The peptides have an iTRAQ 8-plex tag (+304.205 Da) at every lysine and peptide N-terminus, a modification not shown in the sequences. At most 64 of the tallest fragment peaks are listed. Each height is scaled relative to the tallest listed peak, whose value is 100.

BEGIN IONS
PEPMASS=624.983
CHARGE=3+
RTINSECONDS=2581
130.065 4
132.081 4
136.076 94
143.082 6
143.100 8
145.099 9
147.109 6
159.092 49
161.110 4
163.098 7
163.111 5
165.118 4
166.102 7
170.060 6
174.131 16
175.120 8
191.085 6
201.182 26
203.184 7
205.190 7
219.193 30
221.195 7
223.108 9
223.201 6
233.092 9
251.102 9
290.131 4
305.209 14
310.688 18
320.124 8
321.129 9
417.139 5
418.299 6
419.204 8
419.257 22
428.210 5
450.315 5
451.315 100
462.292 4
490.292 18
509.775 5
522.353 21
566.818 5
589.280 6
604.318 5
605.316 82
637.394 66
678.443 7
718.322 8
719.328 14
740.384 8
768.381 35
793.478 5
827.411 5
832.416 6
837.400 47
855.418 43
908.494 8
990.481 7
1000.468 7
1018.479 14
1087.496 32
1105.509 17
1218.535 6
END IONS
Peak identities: 451.32 -> y1; 637.39 -> y2; 509.78 -> y5 2+; 419.26 -> b1; 490.29 -> b2; 605.32 -> b3; 768.38 -> b4; 855.42 -> b5; 1018.48 -> b6; 1105.51 -> b7; 310.69 -> y2-NH3 2+; 719.33 -> y9-NH3 2+; 837.40 -> b5-H2O; 1000.47 -> b6-H2O; 1087.50 -> b7-H2O; 1218.54 -> b8-H2O; 462.29 -> a2; 740.38 -> a4; 990.48 -> a6; 223.11 -> YS-CO internal; 233.09 -> YS-H2O internal; 251.10 -> YS internal; 136.08 -> Imm-Y; 159.09 -> Imm-W
Call: NADYSYSMWK
Confidence in the match: confident, 99%
PTMs: only the fixed ones
Explained intensity: 69%
Backbone bonds with an ion: 9 of 9

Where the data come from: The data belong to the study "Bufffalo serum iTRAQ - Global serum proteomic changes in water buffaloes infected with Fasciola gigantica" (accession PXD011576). Sampled organism(s): Bos taurus. The study examines how infection with the liver fluke Fasciola gigantica changes the serum proteome of water buffaloes, in search of diagnostic biomarkers. Infected and mock-infected buffaloes were sampled at 3, 42 and 70 days post-infection, and pooled serum samples were compared by iTRAQ 8-plex labelling. Selected proteins were then validated by PRM. Sample conditions: material: serum; extract: abundant protein depletion (ProteoMiner), tryptic peptides. Protease for the digest: trypsin. The measurements used LTQ Orbitrap as the mass spectrometer and HCD for fragmentation.